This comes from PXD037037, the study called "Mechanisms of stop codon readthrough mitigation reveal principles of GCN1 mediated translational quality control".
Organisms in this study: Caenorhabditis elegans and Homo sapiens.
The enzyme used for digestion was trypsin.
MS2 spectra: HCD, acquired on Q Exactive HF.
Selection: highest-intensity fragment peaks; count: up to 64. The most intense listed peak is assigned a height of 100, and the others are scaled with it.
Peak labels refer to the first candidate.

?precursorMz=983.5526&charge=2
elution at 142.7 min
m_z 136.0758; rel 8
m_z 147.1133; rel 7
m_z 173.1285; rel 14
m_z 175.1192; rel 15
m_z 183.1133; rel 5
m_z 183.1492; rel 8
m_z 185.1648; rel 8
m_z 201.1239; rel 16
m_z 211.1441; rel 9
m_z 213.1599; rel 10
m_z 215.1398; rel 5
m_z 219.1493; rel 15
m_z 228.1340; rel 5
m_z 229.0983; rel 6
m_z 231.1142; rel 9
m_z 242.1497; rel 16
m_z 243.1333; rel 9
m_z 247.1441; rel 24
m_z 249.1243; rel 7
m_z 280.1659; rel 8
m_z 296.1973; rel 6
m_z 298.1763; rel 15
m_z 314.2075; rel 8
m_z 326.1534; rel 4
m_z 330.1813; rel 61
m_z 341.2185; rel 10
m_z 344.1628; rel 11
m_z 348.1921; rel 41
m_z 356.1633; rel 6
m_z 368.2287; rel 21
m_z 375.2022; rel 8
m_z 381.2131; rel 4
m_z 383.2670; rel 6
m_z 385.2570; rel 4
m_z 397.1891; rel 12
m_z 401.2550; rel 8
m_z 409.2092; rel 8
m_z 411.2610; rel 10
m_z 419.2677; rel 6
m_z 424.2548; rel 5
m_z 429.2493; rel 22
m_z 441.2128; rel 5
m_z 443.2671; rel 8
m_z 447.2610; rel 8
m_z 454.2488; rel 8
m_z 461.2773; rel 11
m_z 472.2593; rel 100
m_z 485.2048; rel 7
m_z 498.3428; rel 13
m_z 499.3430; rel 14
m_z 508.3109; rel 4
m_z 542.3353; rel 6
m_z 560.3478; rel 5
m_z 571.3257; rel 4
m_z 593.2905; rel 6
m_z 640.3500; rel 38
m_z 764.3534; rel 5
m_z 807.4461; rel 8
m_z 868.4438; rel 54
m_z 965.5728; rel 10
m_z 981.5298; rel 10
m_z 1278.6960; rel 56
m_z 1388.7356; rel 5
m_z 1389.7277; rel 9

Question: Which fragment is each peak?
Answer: y1+ (147.1133); int TV-CO (173.1285); int TV-H2O (183.1133); int IP-CO (183.1492); int VL-CO (185.1648); int TV (201.1239); int IP (211.1441); int VL (213.1599); a2+ (219.1493); int FT-H2O (231.1142); int LQ (242.1497); b2+ (247.1441); int FT (249.1243); int PTV-H2O (280.1659); int TVL-H2O (296.1973); int PTV (298.1763); int TVL (314.2075); int PMP (326.1534); b3-H2O+ (330.1813); int VLQ (341.2185); b3+ (348.1921); int PMPA (397.1891); int PTVI (411.2610); a4+ (419.2677); b4-H2O+ (429.2493); b4+ (447.2610); y4-H2O+ (454.2488); int FTVL (461.2773); y4+ (472.2593); int PTVIP (508.3109); b5-H2O+ (542.3353); b5+ (560.3478); y6+ (640.3500); y8+ (868.4438); y9+ (981.5298); y12+ (1278.6960); y13-H2O+ (1388.7356); y13-NH3+ (1389.7277)

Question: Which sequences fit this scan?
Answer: VFTVLQPTVIPMPAPPMK 99%

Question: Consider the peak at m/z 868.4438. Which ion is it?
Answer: The peak at m/z 868.4438 is the ion y8+, which here means the last 8 residues (PMPAPPMK), charge 1+.

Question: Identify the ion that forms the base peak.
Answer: That peak, m/z 472.2593, is y4+: the last 4 residues (PPMK), charge 1+.

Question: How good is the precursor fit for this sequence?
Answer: Error +3.8 ppm vs. calculated m/z 983.5489.